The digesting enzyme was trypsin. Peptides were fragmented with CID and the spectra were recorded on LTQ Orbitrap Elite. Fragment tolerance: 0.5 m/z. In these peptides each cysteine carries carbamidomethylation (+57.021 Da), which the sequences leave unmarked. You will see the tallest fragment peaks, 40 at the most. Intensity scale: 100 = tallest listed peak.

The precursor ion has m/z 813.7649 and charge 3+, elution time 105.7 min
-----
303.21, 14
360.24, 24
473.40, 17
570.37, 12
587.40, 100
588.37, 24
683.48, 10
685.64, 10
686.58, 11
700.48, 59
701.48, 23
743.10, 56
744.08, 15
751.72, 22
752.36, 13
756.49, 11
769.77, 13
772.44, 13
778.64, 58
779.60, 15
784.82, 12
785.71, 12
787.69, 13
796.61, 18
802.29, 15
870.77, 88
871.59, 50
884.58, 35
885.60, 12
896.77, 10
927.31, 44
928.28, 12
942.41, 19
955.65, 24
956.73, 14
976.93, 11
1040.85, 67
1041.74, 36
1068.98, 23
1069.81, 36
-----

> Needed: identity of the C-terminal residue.
Arginine (R)

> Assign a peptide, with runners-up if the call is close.
EMAAAQK(ac)VADWQIAAILNIGQR
Conf.: highly likely, 95%

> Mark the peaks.
303.21 [y2] | 360.24 [y3] | 473.40 [y4] | 587.40 [y5] | 700.48 [y6] | 884.58 [y8] | 955.65 [y9] | 772.44 [b7] | 942.41 [b9] | 686.58 [b12++] | 743.10 [b13++] | 778.64 [b14++] | 870.77 [b16++] | 927.31 [b17++] | 1040.85 [b19++] | 570.37 [y5-NH3] | 796.61 [y7-NH3] | 683.48 [y6-NH3 or y12-NH3++] | 588.37 [y5 13C] | 701.48 [y6 13C] | 885.60 [y8 13C] | 956.73 [y9 13C]

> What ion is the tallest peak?
What appears at m/z 587.40 is y5, namely the last 5 residues (NIGQR), charge 1+.

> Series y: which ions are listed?
y2, y3, y4, y5, y6, y8 and y9.

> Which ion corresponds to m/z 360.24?
m/z 360.24 is due to y3, that is, the last 3 residues (GQR), charge 1+.

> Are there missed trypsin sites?
None present.